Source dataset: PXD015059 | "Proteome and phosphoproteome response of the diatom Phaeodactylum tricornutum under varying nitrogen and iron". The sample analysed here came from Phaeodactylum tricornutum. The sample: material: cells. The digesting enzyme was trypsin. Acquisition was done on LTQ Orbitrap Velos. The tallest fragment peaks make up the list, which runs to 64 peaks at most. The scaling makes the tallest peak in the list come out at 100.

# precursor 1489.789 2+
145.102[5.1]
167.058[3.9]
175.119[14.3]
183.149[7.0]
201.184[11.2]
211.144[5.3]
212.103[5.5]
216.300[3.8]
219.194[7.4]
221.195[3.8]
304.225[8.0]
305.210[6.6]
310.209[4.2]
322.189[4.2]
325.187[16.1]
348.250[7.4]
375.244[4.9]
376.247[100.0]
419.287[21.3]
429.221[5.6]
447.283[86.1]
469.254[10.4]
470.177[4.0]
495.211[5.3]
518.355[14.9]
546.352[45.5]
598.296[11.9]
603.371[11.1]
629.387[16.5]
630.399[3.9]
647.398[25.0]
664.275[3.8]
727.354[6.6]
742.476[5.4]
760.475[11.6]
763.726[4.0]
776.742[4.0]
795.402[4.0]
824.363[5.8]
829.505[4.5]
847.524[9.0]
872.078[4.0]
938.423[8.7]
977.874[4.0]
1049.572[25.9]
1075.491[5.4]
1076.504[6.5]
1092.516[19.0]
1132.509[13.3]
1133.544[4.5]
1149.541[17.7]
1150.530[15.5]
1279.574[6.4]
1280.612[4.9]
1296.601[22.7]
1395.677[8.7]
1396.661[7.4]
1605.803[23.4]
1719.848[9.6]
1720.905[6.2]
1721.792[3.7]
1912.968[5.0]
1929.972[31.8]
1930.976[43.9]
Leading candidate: [iTRAQ8plex]-AAVTLSSDPINPIVFGPGPNEEFFR
Reliability: 99%
Modified residues: an iTRAQ 8-plex tag on the N-terminus
Chemical formula: C130[13C]7H208N33[15N]O40
Bond coverage: 19 of 24
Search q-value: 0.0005
Source protein: Uncharacterized protein (PHATRDRAFT_44488, B7FUA4)
Observed mass: 2977.563 Da
Peak labels:
145.102[5.1] [unassigned]
167.058[3.9] [unassigned]
175.119[14.3] [y1]
183.149[7.0] [int. PI-CO]
201.184[11.2] [unassigned]
211.144[5.3] [int. PI]
212.103[5.5] [int. NP]
216.300[3.8] [unassigned]
219.194[7.4] [unassigned]
221.195[3.8] [unassigned]
304.225[8.0] [unassigned]
305.210[6.6] [cleaved tag]
310.209[4.2] [int. PIV]
322.189[4.2] [y2]
325.187[16.1] [int. PIN]
348.250[7.4] [a1]
375.244[4.9] [unassigned]
376.247[100.0] [b1]
419.287[21.3] [a2]
429.221[5.6] [unassigned]
447.283[86.1] [b2]
469.254[10.4] [y3]
470.177[4.0] [unassigned]
495.211[5.3] [unassigned]
518.355[14.9] [a3]
546.352[45.5] [b3]
598.296[11.9] [y4]
603.371[11.1] [unassigned]
629.387[16.5] [b4-H2O]
630.399[3.9] [unassigned]
647.398[25.0] [b4]
664.275[3.8] [unassigned]
727.354[6.6] [y5]
742.476[5.4] [b5-H2O]
760.475[11.6] [b5]
763.726[4.0] [unassigned]
776.742[4.0] [unassigned]
795.402[4.0] [unassigned]
824.363[5.8] [y6-NH3]
829.505[4.5] [b6-H2O]
847.524[9.0] [b6]
872.078[4.0] [unassigned]
938.423[8.7] [y7]
977.874[4.0] [unassigned]
1049.572[25.9] [b8]
1075.491[5.4] [y9-NH3]
1076.504[6.5] [unassigned]
1092.516[19.0] [y9]
1132.509[13.3] [y10-NH3]
1133.544[4.5] [unassigned]
1149.541[17.7] [y10]
1150.530[15.5] [unassigned]
1279.574[6.4] [y11-NH3]
1280.612[4.9] [unassigned]
1296.601[22.7] [y11]
1395.677[8.7] [y12]
1396.661[7.4] [unassigned]
1605.803[23.4] [y14]
1719.848[9.6] [y15]
1720.905[6.2] [unassigned]
1721.792[3.7] [unassigned]
1912.968[5.0] [y17-NH3]
1929.972[31.8] [y17]
1930.976[43.9] [y17 isotope]